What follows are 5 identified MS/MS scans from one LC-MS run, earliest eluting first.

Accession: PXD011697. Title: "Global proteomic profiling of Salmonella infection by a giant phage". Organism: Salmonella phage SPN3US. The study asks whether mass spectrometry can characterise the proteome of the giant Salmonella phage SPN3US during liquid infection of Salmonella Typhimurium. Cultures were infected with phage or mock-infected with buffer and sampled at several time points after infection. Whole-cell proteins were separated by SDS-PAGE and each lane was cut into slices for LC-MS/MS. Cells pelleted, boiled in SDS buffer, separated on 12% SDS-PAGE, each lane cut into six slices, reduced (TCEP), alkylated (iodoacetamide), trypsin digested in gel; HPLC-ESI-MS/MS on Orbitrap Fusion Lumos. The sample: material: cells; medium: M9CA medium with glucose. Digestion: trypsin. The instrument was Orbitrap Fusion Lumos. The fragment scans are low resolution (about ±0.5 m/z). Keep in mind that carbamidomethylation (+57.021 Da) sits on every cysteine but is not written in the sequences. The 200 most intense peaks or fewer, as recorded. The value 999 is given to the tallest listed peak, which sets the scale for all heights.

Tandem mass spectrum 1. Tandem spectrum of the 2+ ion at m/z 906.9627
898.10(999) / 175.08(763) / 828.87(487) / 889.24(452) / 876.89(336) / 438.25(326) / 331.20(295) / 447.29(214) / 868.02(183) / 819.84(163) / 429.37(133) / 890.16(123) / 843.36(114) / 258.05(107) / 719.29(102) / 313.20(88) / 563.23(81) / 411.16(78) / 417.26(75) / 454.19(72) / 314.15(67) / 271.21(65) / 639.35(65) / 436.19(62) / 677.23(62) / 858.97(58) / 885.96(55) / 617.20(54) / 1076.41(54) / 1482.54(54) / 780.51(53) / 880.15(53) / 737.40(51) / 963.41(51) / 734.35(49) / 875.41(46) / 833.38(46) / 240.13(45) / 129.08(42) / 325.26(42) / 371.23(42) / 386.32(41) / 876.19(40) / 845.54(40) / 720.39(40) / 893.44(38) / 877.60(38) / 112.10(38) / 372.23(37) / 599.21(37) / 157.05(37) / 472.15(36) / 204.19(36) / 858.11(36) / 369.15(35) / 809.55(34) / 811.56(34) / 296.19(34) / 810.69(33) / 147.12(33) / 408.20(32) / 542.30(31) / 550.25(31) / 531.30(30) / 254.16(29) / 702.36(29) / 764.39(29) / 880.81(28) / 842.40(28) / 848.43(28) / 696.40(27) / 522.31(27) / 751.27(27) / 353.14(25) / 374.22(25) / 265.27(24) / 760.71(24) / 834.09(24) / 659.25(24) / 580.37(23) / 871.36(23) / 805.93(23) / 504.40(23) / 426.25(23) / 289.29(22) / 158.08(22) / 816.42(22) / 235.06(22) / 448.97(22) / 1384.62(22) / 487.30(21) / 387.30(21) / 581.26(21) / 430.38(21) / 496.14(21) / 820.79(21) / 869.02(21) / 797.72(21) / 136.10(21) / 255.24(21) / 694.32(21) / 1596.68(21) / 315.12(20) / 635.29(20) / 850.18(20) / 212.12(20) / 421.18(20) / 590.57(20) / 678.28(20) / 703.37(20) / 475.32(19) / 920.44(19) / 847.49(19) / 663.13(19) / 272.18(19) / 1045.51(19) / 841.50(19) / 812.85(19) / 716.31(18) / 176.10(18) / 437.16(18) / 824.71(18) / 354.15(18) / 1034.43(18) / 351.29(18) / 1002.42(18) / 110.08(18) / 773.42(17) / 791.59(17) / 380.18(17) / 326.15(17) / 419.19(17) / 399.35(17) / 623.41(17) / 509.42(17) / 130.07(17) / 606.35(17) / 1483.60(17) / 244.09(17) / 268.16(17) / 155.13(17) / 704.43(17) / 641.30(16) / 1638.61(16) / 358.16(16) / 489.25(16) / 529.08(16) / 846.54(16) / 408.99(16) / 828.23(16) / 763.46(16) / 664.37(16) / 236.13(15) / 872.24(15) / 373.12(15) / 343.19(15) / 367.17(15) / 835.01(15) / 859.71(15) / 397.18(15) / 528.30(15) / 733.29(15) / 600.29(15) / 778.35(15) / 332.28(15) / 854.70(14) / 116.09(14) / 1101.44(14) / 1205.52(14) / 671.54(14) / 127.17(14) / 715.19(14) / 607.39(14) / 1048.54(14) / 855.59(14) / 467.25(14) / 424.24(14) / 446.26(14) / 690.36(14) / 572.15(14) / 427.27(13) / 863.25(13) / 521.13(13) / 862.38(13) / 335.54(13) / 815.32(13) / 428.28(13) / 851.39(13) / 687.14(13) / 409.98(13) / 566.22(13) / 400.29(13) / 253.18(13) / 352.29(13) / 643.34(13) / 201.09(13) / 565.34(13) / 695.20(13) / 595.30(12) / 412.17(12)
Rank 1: EQITYVADRPGHDRR
Assignment confidence: very high, 99%
Runners-up: none found
Elemental formula: C76H121N27O25; Error: +4.5 ppm; Order taken from the database: E1-Q2, A7-D8, P10-D13
Annotation: y1 +R = 175.08, y2 +R = 331.20, y6 = 737.40, y7 +R = 893.44, y7^2 = 447.29, b2 +EQ = 258.05, b3 +I = 371.23, b4 +T = 472.15, b5 +Y = 635.29, b6 +V = 734.35, b9 +ADR = 1076.41, b13 = 1482.54, b14^2 +R = 819.84, y1-18 = 157.05, y2-18 = 313.20, y3-17 = 429.37, y6-18 = 719.29, y7-18 = 875.41, y7-18^2 = 438.25, b2-18 = 240.13, b3-18 = 353.14, b4-18 = 454.19, b5-18 = 617.20, prec-18^2 = 898.10, Imm-Y = 136.10, y3-17 isotope = 430.38, b13 isotope = 1483.60

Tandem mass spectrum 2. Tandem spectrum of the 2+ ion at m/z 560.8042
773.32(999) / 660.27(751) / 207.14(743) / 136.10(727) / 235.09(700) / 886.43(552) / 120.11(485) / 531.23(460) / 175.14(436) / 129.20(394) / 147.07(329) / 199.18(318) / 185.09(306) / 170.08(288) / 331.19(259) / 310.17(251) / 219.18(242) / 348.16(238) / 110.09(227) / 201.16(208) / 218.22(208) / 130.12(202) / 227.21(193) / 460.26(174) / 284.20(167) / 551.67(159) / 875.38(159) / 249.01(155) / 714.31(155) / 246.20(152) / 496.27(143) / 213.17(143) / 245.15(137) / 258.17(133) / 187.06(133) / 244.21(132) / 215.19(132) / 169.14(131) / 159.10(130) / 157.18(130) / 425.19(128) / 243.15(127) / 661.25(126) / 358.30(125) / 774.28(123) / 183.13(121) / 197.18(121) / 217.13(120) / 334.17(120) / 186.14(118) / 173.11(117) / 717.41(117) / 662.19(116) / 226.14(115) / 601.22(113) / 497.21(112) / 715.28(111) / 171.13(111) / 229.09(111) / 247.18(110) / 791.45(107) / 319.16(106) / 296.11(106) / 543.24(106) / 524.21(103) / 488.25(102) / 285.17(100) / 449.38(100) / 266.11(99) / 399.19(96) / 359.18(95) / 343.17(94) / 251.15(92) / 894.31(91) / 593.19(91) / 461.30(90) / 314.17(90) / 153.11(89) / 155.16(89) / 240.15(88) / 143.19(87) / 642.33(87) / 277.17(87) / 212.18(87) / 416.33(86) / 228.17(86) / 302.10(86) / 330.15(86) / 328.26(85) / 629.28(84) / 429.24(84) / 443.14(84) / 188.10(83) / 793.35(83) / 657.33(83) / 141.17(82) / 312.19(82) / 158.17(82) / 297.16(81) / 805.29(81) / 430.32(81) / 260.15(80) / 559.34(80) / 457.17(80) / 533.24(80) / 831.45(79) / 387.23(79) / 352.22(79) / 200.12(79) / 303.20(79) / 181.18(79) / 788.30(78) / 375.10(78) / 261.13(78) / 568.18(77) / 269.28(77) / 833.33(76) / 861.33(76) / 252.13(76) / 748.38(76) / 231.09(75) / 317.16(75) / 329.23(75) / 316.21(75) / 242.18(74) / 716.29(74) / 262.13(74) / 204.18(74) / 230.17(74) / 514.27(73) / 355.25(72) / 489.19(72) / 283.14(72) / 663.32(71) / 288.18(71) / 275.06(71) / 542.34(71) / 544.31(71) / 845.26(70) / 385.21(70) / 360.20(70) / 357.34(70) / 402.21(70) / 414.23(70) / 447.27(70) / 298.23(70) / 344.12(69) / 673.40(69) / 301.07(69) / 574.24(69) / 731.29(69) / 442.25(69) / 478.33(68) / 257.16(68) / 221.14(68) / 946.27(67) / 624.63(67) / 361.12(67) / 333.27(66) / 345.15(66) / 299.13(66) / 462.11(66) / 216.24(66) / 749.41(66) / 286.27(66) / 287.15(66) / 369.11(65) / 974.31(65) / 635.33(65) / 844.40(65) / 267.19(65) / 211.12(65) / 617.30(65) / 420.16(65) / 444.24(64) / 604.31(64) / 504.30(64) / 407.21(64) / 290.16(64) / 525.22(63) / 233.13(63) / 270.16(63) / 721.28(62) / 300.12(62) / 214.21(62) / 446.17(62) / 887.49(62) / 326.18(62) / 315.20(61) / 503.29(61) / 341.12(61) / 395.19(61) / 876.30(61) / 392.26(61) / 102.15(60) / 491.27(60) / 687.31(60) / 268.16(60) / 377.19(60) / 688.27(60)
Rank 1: AYILEAEGVR
Assignment confidence: very high, 99%
Runners-up: none found
Elemental formula: C50H81N13O16; Error: +1.3 ppm; Order taken from the database: A1-Y2, G8-V9
Annotation: y1 +R = 175.14, y3 +GV = 331.19, y4 +E = 460.26, y5 +A = 531.23, y6 +E = 660.27, y7 +L = 773.32, y8 +I = 886.43, b2 +AY = 235.09, b3 +I = 348.16, y3-17 = 314.17, y4-18 = 442.25, y5-17 = 514.27, y6-18 = 642.33, b2-18 = 217.13, b3-18 = 330.15, a2 = 207.14, b4-18 or y4-17 = 443.14, prec-18^2 = 551.67, Imm-Y = 136.10, y7 isotope = 774.28, y8 isotope = 887.49

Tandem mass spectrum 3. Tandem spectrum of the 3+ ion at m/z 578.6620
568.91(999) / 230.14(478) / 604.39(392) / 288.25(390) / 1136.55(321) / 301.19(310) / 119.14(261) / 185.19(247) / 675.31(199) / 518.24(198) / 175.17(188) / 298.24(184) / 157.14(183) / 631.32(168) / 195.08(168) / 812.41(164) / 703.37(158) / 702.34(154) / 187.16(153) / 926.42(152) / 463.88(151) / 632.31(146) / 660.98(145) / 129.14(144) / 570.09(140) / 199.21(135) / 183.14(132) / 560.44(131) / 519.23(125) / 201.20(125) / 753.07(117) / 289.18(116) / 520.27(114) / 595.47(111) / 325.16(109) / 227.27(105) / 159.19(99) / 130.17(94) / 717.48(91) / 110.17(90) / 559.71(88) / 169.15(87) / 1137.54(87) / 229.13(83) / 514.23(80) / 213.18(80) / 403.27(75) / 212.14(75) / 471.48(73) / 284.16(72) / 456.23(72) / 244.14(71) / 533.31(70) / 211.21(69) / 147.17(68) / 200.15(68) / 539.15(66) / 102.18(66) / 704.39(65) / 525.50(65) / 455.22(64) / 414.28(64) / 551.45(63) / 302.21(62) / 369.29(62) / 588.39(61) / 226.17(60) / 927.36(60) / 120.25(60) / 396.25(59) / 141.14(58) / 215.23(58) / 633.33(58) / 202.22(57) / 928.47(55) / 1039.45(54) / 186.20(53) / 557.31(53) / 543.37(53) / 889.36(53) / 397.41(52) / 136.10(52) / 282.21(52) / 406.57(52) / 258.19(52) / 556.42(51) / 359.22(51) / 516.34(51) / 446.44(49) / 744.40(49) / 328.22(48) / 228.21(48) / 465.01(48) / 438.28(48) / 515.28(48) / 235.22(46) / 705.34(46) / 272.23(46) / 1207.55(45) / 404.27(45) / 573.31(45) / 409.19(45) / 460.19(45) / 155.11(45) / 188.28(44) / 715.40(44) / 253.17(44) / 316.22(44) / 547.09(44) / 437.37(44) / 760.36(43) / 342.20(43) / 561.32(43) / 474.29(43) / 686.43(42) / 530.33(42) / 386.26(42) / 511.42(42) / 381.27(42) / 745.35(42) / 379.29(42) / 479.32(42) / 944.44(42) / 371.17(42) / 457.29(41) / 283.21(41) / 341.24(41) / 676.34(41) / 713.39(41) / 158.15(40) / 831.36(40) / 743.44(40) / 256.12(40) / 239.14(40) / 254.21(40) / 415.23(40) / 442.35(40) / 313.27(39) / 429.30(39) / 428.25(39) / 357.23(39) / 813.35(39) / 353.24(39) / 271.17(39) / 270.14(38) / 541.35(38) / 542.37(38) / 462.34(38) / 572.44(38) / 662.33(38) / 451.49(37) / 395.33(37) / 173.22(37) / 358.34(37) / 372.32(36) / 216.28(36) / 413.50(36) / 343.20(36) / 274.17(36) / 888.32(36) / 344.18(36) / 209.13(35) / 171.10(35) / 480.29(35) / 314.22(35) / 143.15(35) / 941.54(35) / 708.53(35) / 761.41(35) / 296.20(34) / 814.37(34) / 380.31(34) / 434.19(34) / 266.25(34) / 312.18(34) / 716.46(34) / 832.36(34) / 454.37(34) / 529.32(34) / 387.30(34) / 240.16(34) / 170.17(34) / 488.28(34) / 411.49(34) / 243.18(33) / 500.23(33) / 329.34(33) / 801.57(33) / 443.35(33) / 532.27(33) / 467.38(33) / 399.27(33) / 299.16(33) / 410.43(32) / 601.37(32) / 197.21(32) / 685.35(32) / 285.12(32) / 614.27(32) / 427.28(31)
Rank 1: TQALLAPLNHSQTALR
Assignment confidence: very high, 99%
Runners-up: none found
Elemental formula: C75H128N24O23; Error: +3.3 ppm; Order taken from the database: T1-Q2, P7-L8, Q12-T13
Annotation: y1 +R = 175.17, y2 +L = 288.25, y3 +A = 359.22, y5 +QT = 588.39, y6 +S = 675.31, y7 +H = 812.41, y8 +N = 926.42, y8^2 = 463.88, y10 +PL = 1136.55, y10^2 = 568.91, y11^2 +A = 604.39, y12^2 +L = 660.98, y13^2 +L = 717.48, y14^2 +A = 753.07, b2 +TQ = 230.14, b3 +A = 301.19, b4 +L = 414.28, y1-18 = 157.14, y11-18^2 = 595.47, Imm-H = 110.17, y6 isotope = 676.34, y7 isotope = 813.35, y8 isotope = 927.36, y10 isotope = 1137.54

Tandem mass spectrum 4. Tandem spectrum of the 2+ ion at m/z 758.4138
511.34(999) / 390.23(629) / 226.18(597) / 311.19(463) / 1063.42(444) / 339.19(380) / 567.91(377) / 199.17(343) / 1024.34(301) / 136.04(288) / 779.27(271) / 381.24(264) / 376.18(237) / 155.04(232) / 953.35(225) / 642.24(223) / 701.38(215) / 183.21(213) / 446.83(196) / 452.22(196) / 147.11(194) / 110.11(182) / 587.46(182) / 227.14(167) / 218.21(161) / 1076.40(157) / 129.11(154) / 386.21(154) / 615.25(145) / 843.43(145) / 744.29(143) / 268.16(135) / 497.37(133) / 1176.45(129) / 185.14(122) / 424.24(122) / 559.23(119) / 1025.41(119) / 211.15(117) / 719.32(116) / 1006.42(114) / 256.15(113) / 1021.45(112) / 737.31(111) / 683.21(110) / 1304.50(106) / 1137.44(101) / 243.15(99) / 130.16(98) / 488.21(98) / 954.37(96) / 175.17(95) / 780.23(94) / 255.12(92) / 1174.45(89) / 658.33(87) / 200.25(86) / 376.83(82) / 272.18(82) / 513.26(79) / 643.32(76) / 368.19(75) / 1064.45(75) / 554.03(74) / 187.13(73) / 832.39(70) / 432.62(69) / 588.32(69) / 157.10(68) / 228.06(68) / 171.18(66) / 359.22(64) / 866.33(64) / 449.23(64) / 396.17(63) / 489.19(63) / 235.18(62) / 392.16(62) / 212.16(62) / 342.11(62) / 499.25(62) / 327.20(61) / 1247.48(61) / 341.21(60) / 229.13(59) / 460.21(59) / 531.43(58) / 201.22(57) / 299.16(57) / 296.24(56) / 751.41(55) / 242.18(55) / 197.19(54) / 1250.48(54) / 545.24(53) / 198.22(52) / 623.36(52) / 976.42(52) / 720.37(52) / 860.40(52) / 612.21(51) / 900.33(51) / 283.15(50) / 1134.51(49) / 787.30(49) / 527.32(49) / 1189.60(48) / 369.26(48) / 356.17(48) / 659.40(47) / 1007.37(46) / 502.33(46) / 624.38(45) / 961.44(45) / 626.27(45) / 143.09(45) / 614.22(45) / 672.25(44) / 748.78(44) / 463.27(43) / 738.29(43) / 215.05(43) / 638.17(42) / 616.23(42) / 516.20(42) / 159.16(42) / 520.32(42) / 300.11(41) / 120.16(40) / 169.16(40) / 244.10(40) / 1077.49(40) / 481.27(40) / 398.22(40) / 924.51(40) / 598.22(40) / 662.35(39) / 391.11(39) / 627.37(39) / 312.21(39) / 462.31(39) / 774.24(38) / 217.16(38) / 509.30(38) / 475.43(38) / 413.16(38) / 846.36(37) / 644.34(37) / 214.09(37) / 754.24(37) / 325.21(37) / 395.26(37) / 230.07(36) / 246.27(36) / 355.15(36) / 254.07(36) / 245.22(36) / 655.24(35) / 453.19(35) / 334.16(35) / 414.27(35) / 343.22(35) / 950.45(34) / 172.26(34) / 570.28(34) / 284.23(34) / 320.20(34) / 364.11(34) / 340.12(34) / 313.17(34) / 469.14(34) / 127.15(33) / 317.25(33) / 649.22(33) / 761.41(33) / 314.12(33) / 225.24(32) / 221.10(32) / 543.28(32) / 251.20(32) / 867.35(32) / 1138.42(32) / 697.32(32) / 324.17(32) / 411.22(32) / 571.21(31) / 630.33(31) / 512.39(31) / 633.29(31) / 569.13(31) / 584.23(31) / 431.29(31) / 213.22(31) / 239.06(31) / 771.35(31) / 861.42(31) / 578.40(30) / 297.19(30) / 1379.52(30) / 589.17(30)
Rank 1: IAAALDELGYIPNR
Assignment confidence: high, 90%
Runners-up: none found
Elemental formula: C68H110N18O21; Error: +2.5 ppm; Order taken from the database: I1-A2, P12-N13
Annotation: y1 +R = 175.17, y3 +PN = 386.21, y4 +I = 499.25, y5 +Y = 662.35, y6 +G = 719.32, y7 +L = 832.39, y8 +E = 961.44, y9 +D = 1076.40, y10 +L = 1189.60, b2 +IA = 185.14, b3 +A = 256.15, b4 +A = 327.20, y2-17 = 272.18, y6-18 = 701.38, a4 = 299.16, a6 = 527.32, Imm-Y = 136.04, y6 isotope = 720.37, y9 isotope = 1077.49

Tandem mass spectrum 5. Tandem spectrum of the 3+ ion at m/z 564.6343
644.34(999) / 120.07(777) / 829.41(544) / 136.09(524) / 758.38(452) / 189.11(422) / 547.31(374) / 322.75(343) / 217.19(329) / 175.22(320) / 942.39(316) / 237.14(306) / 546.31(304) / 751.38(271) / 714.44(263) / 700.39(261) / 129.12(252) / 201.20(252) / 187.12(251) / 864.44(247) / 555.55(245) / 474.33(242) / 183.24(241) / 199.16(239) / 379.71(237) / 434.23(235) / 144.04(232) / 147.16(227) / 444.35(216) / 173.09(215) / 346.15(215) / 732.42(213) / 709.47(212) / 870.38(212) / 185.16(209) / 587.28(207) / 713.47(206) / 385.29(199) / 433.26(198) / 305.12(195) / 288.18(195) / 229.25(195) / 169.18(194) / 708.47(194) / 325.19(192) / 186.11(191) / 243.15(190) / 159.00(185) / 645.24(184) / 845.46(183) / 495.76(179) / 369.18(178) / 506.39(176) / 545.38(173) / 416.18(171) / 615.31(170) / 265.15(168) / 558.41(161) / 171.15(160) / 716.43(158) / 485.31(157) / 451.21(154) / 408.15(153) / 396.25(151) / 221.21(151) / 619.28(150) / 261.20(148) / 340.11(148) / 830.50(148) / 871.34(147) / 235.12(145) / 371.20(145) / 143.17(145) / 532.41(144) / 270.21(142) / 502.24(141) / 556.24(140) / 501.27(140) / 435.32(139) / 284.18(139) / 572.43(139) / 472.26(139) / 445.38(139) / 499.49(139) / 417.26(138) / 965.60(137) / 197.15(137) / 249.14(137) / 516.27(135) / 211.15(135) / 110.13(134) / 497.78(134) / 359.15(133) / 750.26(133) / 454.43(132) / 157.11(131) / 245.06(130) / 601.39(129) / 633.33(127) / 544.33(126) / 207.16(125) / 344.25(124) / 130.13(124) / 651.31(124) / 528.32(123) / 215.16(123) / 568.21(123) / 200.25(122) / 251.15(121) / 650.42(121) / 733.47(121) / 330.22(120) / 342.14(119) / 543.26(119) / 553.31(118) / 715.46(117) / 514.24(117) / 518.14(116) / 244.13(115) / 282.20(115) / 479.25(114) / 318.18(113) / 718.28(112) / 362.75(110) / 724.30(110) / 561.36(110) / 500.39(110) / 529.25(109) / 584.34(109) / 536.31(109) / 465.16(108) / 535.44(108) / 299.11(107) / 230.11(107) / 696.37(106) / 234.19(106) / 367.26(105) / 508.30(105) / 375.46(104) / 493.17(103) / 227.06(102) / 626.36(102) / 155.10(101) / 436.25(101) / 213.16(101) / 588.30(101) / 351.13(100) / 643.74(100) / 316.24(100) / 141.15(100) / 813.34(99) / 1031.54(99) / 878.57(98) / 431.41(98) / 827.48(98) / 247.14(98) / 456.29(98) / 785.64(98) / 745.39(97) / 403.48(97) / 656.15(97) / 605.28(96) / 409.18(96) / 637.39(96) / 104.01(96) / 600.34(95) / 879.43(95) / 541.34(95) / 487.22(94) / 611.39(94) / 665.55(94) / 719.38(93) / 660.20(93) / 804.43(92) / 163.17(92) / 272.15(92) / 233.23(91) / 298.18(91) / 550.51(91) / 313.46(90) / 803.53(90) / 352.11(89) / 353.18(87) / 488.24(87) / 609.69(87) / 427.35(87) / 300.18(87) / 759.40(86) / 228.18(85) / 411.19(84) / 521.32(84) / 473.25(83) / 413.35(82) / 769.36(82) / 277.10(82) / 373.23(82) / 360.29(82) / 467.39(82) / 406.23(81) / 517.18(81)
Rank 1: DTFSLSVLANPIEASK
Assignment confidence: very high, 99%
Runners-up: none found
Elemental formula: C75H122N18O26; Error: +2.0 ppm; Order taken from the database: D1-S4, L5-S6
Annotation: y1 +K = 147.16, y2 +S = 234.19, y3 +A = 305.12, y4 +E = 434.23, y5 +I = 547.31, y6 +P = 644.34, y6^2 = 322.75, y7 +N = 758.38, y8 +A = 829.41, y9 +L = 942.39, y10^2 +V = 521.32, b4 = 451.21, b6 +LS = 651.31, b7 +V = 750.26, b5-18 = 546.31, a2 = 189.11, Imm-F = 120.07, y6 isotope = 645.24, y7 isotope = 759.40, y8 isotope = 830.50